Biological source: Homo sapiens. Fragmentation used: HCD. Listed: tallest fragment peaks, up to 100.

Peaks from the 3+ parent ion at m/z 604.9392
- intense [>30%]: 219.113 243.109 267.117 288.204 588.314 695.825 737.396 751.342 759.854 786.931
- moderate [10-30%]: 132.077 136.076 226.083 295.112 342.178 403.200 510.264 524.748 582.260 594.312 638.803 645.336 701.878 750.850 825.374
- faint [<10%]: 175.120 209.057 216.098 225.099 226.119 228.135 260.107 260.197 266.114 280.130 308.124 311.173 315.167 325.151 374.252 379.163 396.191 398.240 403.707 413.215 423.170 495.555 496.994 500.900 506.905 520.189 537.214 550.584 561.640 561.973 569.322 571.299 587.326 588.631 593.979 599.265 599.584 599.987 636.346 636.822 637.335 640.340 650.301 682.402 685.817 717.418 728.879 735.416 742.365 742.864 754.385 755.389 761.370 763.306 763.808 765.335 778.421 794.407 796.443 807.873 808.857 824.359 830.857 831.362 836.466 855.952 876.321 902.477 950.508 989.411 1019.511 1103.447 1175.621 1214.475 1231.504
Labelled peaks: 136.08 imm. Y | 175.12 y1 | 228.14 int. NI | 243.11 int. QN | 260.11 int. MQ | 267.12 a2 | 288.20 y2 | 295.11 b2 | 403.20 y6 2+ | 423.17 b3 | 506.91 y12 3+ | 520.19 b4-NH3 | 524.75 y8 2+ | 537.21 b4 | 550.58 y13 3+ | 582.26 y9 2+ | 599.27 p-NH3 3+ | 638.80 y10 2+ | 650.30 b5 | 695.83 y11 2+ | 750.85 y12-H2O 2+ | 751.34 y12-NH3 2+ | 759.85 y12 2+ | 763.31 b12 2+ | 763.81 b12 2+ isotope | 825.37 y13 2+
Best hit: YMQNIDQDMRDDIR
How sure: 0.99
Elemental formula: C73H117N23O27S2; Monoisotopic mass: 1811.7931 Da; Precursor error: +1.5 ppm; Share of listed intensity explained: 47%; Bonds covered: 9 of 13; Protein match: Coiled-coil domain-containing protein 40 (CCDC40, Q4G0X9); Residues: 403-416; Observed mass: 1811.796 Da; Residues whose order the peaks leave open: Q7-D8, M9-D12